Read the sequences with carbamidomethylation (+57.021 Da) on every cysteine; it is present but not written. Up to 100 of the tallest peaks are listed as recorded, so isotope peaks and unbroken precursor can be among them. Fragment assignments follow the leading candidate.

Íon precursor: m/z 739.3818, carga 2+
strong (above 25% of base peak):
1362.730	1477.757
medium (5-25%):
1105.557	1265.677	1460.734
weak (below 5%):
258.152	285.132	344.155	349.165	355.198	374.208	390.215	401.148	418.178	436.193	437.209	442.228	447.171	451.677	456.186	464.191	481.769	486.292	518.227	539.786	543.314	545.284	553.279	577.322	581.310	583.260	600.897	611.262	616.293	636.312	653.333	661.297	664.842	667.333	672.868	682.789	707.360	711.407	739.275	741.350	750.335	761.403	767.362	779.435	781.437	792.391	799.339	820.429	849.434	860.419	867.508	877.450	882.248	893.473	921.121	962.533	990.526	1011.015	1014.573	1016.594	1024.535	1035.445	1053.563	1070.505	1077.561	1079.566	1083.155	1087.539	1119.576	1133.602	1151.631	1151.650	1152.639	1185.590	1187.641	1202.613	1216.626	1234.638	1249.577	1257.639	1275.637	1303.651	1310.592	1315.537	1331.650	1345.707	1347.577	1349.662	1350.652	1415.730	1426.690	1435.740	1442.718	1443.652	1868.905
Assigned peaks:
mz,ion
349.165,PNH internal
355.198,y3-18
436.193,a4
464.191,b4
486.292,y4
543.314,y5
553.279,b10(2+)
583.260,a5
611.262,b5
672.868,y12-18(2+)
711.407,y7
750.335,b6-17
767.362,b6
867.508,y8
1014.573,y9
1077.561,a10
1087.539,b10-18
1105.557,b10
1151.631,y10
1152.639,y10 M+1
1185.590,b11-17
1202.613,b11
1265.677,y11
1303.651,a12
1331.650,b12
1345.707,y12-17
1362.730,y12
1477.757,parent
Sequence: DPNHFRPAGLPEK
Assignment confidence: secure
Modifications: none; Molecular formula: C66H100N20O19; Matched intensity: 79%; Precursor neutral mass: 1476.749 Da; Stretches of unproven order: P7-A8

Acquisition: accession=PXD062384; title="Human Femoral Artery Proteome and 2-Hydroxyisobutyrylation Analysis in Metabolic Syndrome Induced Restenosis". The sample is from Homo sapiens. Proteolysis: trypsin. Acquisition instrument: timsTOF Pro. Note that fragments of known charge are reported as if singly charged.